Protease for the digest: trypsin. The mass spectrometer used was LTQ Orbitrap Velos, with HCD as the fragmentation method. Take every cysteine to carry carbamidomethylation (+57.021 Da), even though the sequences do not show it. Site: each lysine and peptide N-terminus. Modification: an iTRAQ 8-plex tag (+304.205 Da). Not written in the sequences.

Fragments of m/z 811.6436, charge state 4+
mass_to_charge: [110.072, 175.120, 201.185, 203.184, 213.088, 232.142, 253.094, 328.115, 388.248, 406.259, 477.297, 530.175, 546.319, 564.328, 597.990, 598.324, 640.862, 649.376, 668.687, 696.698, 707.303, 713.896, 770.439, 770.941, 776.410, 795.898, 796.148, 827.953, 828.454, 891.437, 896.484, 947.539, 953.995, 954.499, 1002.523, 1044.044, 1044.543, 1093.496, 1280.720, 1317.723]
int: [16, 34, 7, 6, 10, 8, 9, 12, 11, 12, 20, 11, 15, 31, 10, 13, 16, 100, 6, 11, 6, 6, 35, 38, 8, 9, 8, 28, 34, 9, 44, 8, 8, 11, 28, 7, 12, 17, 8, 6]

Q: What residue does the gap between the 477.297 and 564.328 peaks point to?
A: Here the gap is 87.031, a match for serine (S) with its residue mass of 87.032.

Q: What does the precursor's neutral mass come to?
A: 3242.545 Da, i.e. (m/z − 1.00728) × 4.

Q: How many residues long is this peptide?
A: A total of 26 residues.

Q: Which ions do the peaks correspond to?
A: 175.120 -> y1, 947.539 -> y8, 649.376 -> y11²⁺, 713.896 -> y12²⁺, 770.439 -> y13²⁺, 827.953 -> y14²⁺, 896.484 -> y15²⁺, 597.990 -> y15³⁺, 953.995 -> y16²⁺, 1002.523 -> y17²⁺, 668.687 -> y17³⁺, 406.259 -> b1, 477.297 -> b2, 564.328 -> b3, 776.410 -> b5, 891.437 -> b6, 1093.496 -> b8, 1280.720 -> y11-NH3, 640.862 -> y11-NH3²⁺, 546.319 -> b3-H2O, 213.088 -> int. PD, 253.094 -> int. DH, 328.115 -> int. PDD, 530.175 -> int. PDDSD, 707.303 -> int. PDHDLE, 110.072 -> imm(H), 598.324 -> y15³⁺ M+1, 770.941 -> y13²⁺ M+1, 828.454 -> y14²⁺ M+1, 954.499 -> y16²⁺ M+1

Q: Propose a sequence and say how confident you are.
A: TASPDDSDM[Oxidation]PDHDLEPPRFAQLALER 99%